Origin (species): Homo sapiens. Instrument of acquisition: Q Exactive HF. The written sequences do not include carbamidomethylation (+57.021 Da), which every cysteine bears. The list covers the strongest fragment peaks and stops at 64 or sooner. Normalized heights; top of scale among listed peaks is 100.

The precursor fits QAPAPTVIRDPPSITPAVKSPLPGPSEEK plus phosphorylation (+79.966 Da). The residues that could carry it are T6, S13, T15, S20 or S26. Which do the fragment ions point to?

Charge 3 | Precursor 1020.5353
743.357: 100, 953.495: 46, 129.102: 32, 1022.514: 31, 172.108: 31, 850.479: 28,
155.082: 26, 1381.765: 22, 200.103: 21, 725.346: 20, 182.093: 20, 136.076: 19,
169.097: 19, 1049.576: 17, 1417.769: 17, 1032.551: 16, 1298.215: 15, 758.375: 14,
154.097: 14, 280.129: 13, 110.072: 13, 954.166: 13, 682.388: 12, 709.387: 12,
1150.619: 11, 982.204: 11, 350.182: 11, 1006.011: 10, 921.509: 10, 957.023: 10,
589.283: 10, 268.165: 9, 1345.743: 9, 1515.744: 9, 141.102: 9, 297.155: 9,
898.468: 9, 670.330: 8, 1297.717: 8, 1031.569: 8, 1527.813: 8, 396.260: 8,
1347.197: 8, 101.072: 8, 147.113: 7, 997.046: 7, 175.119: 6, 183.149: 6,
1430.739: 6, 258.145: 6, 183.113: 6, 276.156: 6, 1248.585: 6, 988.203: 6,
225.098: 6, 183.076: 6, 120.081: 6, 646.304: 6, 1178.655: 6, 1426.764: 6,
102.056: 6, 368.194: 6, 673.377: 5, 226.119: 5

The modification is assigned to S20: QAPAPTVIRDPPSITPAVKS[Phospho]PLPGPSEEK. The observation of y14++ at 758.375, y11+ at 1248.585 and y14+ at 1515.744 is consistent with S20 and inconsistent with T15. Agreement with y5+ at 589.283, y7+ at 743.357 and y9+ at 953.495 is found for S20 but not for S26. S20 accounts for y14++ at 758.375, y11+ at 1248.585 and y14+ at 1515.744, which S13 cannot do.

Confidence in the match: confident, 99%
Labelled peaks:
101.07 → a1+
102.06 → immonium E
129.10 → y1-H2O+
141.10 → int AP-CO
147.11 → y1+
155.08 → int PG
169.10 → int AP
172.11 → a2+
182.09 → b2-H2O+
183.08 → b2-NH3+
200.10 → b2+
258.15 → y2-H2O+
268.17 → int PAV
276.16 → y2+
280.13 → b3-NH3+
297.16 → b3+
350.18 → b4-H2O+
368.19 → b4+
396.26 → int PAVK
589.28 → y5+
646.30 → y6+
682.39 → int PTVIRD
709.39 → y14-H3PO4++
725.35 → y7-H2O+
743.36 → y7+
758.38 → y14++
953.50 → y9+
954.17 → y27+++
957.02 → y19-H3PO4++
1006.01 → y19++
1022.51 → y10-H3PO4+
1031.57 → b10-H2O+
1032.55 → b10-NH3+
1049.58 → b10+
1150.62 → y11-H3PO4+
1248.59 → y11+
1297.72 → y25-H3PO4++
1298.22 → y25-H3PO4++ isotope
1381.77 → y27-H3PO4++
1417.77 → y14-H3PO4+
1426.76 → b14-NH3+
1430.74 → y27++
1515.74 → y14+
1527.81 → b15-NH3+